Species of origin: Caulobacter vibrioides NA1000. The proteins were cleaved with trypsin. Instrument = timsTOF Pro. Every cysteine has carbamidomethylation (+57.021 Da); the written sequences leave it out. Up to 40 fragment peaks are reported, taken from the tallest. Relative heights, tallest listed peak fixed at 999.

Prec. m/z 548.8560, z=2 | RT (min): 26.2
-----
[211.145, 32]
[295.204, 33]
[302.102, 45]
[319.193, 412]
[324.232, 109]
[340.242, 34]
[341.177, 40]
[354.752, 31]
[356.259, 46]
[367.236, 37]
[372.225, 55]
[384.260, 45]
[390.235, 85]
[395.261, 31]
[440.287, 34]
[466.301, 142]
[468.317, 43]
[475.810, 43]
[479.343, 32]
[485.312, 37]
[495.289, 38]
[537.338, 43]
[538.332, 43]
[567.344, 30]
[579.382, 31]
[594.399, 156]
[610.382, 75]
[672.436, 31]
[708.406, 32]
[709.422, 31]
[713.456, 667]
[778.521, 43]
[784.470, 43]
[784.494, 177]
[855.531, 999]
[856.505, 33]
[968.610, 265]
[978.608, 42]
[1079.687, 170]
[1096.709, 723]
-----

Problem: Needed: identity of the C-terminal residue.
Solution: Lysine (K).

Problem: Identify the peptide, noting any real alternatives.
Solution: KIAAPLIATAK (prob. 0.99)

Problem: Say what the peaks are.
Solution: 211.145 is PL internal; 367.236 is b4-NH3; 372.225 is y4-H2O; 384.260 is b4; 390.235 is y4; 440.287 is b9++; 475.810 is b10++; 485.312 is y5-H2O; 594.399 is b6; 713.456 is y7; 778.521 is b8; 784.494 is y8; 855.531 is y9; 968.610 is y10; 1096.709 is p

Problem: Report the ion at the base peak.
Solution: m/z: 855.531 | Ion: y9 | Description: the last 9 residues (AAPLIATAK), charge 1+